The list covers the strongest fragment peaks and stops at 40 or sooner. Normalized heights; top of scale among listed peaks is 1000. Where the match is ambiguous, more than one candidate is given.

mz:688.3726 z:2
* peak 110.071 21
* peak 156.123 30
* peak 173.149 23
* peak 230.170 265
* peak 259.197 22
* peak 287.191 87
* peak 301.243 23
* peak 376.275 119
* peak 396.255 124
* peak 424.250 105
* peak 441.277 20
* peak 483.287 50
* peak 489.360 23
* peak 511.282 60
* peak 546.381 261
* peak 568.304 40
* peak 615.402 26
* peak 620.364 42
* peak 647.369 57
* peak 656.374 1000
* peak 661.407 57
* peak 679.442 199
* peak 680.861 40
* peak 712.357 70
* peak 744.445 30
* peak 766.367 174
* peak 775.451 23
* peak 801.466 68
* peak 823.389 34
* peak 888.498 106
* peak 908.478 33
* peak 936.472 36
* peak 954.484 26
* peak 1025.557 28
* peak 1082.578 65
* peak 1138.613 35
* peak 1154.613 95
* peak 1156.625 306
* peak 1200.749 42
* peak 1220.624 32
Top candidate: [+229.1629]-GHSGM[+15.9949]DGLK[+229.1629] 99%
PTMs: a TMT 6/10/11-plex tag on the N-terminus, oxidation on M5 and a TMT 6/10/11-plex tag on K9
Elemental formula: C52[13C]8H100N14[15N]2O18S
Calculated monoisotopic mass: 1374.7331 Da
Precursor error: -1.8 ppm
Bonds covered: 8 of 8
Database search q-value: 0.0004
Protein match: Collagen alpha-2(I) chain (Col1a2, Q01149)
Residues: 187-195
Marked peaks:
  110.071 Imm-H
  230.170 cleaved tag
  259.197 a1
  287.191 b1
  376.275 y1
  396.255 a2
  424.250 b2
  483.287 a3
  489.360 y2
  511.282 b3
  546.381 y3
  568.304 b4
  656.374 p-CH4SO 2+
  661.407 y4
  744.445 y5-CH4SO
  766.367 b6-CH4SO
  801.466 y6-CH4SO
  823.389 b7-CH4SO
  888.498 y7-CH4SO
  936.472 b8-CH4SO
  1025.557 y8-CH4SO

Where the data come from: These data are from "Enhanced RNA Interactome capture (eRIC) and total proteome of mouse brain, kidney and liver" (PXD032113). Species sampled: Mus musculus. The sample: strain: C57BL/6J; genotype: wild type. The digesting enzyme was trypsin. The peptides were measured on Orbitrap Fusion Lumos.